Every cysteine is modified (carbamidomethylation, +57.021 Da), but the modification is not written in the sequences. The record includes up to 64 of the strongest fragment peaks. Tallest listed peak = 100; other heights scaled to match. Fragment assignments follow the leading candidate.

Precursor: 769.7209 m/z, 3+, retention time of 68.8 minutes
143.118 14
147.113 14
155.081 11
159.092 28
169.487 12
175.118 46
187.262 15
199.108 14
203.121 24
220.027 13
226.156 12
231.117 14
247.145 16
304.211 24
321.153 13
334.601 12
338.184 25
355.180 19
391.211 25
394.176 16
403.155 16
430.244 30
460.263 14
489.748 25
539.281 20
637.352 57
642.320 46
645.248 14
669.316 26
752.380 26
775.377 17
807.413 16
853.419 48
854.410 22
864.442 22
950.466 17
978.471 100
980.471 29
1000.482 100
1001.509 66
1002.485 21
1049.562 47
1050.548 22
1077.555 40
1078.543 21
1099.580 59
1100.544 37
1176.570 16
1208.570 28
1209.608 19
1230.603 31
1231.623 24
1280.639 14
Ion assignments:
* 175.118 = y1 +R
* 338.184 = y2 +Y
* 637.352 = y4 +WI
* 752.380 = y5 +D
* 853.419 = y6 +T
* 1000.482 = y7 +F
* 1230.603 = y9 +MV
* 391.211 = b3 +AYR
* 807.413 = b7
* 864.442 = b8 +G
* 978.471 = b9 +N
* 489.748 = b9++
* 1077.555 = b10 +V
* 539.281 = b10++
* 1208.570 = b11 +M
* 321.153 = y2-NH3
* 950.466 = y16-NH3++
* 1049.562 = a10
* 155.081 = internal-PG
* 203.121 = internal-VM-CO
* 231.117 = internal-VM
* 247.145 = internal-VF
* 159.092 = immonium W
Proposed sequence: AYRPGVYGNVMVFTDWIYR
Confidence: secure
PTMs: none
Formula: C109H155N27O27S
Monoisotopic mass: 2306.1306 Da
Precursor mass error: +4.4 ppm
Explained intensity: 53%
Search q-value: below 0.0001
From protein: Transmembrane protease serine 2 (TMPRSS2, O15393)

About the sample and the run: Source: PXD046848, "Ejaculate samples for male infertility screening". The specimen is from Homo sapiens. The sample: material: whole ejaculate; clinical group: healthy normozoospermic fertile. Digest: trypsin. Acquisition was done on Q Exactive HF.